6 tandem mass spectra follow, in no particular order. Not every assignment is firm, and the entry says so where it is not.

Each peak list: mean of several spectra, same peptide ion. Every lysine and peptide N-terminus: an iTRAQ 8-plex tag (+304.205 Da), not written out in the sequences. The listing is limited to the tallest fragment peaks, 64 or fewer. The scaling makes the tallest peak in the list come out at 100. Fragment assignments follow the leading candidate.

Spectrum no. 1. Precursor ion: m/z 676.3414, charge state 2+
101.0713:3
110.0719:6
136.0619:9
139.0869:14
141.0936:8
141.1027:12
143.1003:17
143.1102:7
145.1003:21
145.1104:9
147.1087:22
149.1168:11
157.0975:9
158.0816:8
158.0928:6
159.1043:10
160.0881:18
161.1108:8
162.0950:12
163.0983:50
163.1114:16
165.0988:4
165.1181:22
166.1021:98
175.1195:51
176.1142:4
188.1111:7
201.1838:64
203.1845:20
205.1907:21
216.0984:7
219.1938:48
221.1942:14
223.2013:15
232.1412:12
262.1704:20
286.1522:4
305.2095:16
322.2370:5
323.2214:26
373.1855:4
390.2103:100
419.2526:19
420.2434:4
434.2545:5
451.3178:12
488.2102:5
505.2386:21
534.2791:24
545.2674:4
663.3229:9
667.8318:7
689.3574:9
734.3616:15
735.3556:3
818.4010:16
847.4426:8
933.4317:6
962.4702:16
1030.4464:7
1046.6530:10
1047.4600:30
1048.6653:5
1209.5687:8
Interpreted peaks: 175.12 -> y1, 390.21 -> y3, 505.24 -> y4, 689.36 -> y6, 818.40 -> y7, 933.43 -> y8, 419.25 -> b1, 534.28 -> b2, 663.32 -> b3, 734.36 -> b4, 847.44 -> b5, 962.47 -> b6, 158.09 -> y1-NH3, 286.15 -> y2-NH3, 373.19 -> y3-NH3, 488.21 -> y4-NH3, 667.83 -> p-NH3(2+), 101.07 -> imm. Q, 305.21 -> tag ion, 735.36 -> b4 isotope
Best match: NDEALN(deam)SQR
Estimated probability: 0.99

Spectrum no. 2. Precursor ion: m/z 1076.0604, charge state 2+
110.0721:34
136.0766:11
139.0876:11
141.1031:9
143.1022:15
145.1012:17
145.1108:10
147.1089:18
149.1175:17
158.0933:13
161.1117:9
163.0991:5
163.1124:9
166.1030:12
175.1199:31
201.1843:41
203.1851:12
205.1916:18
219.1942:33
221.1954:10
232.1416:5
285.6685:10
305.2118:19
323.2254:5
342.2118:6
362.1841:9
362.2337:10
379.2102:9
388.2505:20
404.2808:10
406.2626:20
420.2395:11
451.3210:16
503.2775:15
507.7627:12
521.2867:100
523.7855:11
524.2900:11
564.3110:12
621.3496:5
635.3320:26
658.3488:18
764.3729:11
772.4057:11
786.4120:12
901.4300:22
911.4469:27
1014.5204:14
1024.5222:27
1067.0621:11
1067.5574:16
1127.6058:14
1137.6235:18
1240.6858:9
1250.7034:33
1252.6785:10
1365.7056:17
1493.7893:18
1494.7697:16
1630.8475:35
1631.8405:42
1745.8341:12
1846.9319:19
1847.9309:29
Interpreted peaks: 175.12 -> y1, 232.14 -> y2, 379.21 -> y3, 635.33 -> y6, 764.37 -> y7, 911.45 -> y8, 1024.52 -> y9, 1137.62 -> y10, 1250.70 -> y11, 1365.71 -> y12, 1493.79 -> y13, 1745.83 -> y15, 406.26 -> b1, 521.29 -> b2, 658.35 -> b3, 786.41 -> b4, 901.43 -> b5, 1014.52 -> b6, 1127.61 -> b7, 1240.69 -> b8, 1630.85 -> b11, 158.09 -> y1-NH3, 362.18 -> y3-NH3, 503.28 -> b2-H2O, 1067.06 -> p-H2O(2+), 1067.56 -> p-NH3(2+), 110.07 -> imm. H, 305.21 -> tag ion, 1494.77 -> y13 isotope, 1631.84 -> b11 isotope
Best match: TDHQDLIIFENAAFGR
Estimated probability: 0.99

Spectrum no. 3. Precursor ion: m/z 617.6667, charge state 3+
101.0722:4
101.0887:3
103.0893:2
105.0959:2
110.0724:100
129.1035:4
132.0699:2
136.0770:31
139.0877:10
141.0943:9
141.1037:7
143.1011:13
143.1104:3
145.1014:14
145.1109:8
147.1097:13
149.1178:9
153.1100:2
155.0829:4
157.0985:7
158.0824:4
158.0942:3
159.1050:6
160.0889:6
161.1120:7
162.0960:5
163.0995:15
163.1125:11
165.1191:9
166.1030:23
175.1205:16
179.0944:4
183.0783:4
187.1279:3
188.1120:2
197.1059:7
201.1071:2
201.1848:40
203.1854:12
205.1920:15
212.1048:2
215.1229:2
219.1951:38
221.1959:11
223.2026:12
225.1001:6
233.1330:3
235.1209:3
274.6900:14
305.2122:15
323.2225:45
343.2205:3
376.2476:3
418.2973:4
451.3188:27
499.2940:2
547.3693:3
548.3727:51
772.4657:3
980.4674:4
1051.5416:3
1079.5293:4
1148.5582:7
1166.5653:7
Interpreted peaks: 451.32 -> y1, 548.37 -> y2, 274.69 -> y2(2+), 343.22 -> y3(2+), 772.47 -> y4, 980.47 -> b7, 1079.53 -> b8, 1166.57 -> b9, 1148.56 -> b9-H2O, 1051.54 -> a8, 110.07 -> imm. H, 136.08 -> imm. Y, 305.21 -> tag ion
Best match: Q(pyro)AGYDASVSHPK
Estimated probability: 0.90

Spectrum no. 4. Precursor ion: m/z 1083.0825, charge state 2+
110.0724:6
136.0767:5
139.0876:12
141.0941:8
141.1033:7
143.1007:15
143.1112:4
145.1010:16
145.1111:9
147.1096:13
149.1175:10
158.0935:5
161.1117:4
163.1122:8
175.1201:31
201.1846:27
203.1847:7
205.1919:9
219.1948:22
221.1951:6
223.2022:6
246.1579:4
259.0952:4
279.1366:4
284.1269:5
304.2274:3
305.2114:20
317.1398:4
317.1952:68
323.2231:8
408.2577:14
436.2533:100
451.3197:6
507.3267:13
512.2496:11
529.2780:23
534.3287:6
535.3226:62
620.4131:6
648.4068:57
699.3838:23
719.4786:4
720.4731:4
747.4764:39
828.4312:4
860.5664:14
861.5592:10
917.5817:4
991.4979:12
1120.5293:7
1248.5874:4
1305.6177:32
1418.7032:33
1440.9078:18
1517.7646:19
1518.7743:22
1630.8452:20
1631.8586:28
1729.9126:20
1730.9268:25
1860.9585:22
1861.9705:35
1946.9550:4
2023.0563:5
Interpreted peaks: 175.12 -> y1, 246.16 -> y2, 317.20 -> y3, 529.28 -> y5, 699.38 -> y7, 828.43 -> y8, 991.50 -> y9, 1120.53 -> y10, 1248.59 -> y11, 1305.62 -> y12, 1418.70 -> y13, 1517.76 -> y14, 1630.85 -> y15, 1729.91 -> y16, 436.25 -> b1, 535.32 -> b2, 648.41 -> b3, 747.48 -> b4, 860.57 -> b5, 917.58 -> b6, 158.09 -> y1-NH3, 512.25 -> y5-NH3, 408.26 -> a1, 507.33 -> a2, 620.41 -> a3, 719.48 -> a4, 284.13 -> internal PDA, 136.08 -> imm. Y, 305.21 -> tag ion, 861.56 -> b5 isotope, 1518.77 -> y14 isotope, 1631.86 -> y15 isotope, 1730.93 -> y16 isotope
Best match: MVLVLGQEYEGLPDAAR
Estimated probability: 0.99

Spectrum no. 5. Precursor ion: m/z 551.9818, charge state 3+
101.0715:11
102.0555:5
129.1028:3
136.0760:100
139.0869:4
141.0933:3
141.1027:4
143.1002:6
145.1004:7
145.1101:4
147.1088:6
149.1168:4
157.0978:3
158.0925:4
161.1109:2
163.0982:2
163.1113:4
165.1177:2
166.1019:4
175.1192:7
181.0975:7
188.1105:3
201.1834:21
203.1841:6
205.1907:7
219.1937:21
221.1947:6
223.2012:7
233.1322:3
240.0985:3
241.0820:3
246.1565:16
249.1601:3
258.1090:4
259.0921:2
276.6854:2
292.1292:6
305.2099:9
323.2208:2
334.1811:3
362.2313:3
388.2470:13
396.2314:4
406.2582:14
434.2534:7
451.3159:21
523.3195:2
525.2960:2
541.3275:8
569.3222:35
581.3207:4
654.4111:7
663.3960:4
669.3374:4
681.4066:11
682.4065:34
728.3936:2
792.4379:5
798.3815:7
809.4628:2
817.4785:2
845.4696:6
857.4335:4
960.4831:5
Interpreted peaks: 451.32 -> y1, 276.69 -> y2(2+), 681.41 -> y3, 809.46 -> y4, 406.26 -> b1, 569.32 -> b2, 682.41 -> b3, 845.47 -> b4, 663.40 -> y3-H2O, 792.44 -> y4-NH3, 396.23 -> y4-H2O(2+), 541.33 -> a2, 654.41 -> a3, 817.48 -> a4, 240.10 -> internal QE-H2O, 258.11 -> internal QE, 292.13 -> internal YQ, 101.07 -> imm. Q, 102.06 -> imm. E, 136.08 -> imm. Y, 305.21 -> tag ion
Best match: TYLYQETK
Estimated probability: 0.99

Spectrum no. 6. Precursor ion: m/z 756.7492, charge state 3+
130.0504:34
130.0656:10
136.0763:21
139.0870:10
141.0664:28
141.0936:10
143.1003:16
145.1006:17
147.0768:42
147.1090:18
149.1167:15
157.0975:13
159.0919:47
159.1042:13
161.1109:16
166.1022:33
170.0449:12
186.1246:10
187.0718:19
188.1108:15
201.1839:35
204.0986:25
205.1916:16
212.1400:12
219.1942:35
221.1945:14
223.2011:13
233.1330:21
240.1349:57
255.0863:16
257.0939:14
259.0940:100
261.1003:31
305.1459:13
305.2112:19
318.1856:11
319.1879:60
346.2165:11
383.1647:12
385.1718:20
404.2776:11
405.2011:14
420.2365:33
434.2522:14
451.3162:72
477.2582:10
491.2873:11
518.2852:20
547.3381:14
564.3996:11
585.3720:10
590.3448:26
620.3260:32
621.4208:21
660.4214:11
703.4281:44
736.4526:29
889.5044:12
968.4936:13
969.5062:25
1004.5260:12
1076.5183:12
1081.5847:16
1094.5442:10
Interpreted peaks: 451.32 -> y1, 564.40 -> y2, 621.42 -> y3, 736.45 -> y4, 420.24 -> b1, 477.26 -> b2, 590.34 -> b3, 703.43 -> b4, 889.50 -> b5, 1004.53 -> b6, 159.09 -> imm. W, 305.21 -> tag ion
Best match: N(deam)GLLWDNSLN(deam)VDGIK
Estimated probability: 0.55
Not ruled out: N(deam)GLLWDN(deam)SLNVDGIK 0.45
Localization is not certain.

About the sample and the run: The sample material stems from Escherichia coli. Spectra were acquired by HCD fragmentation.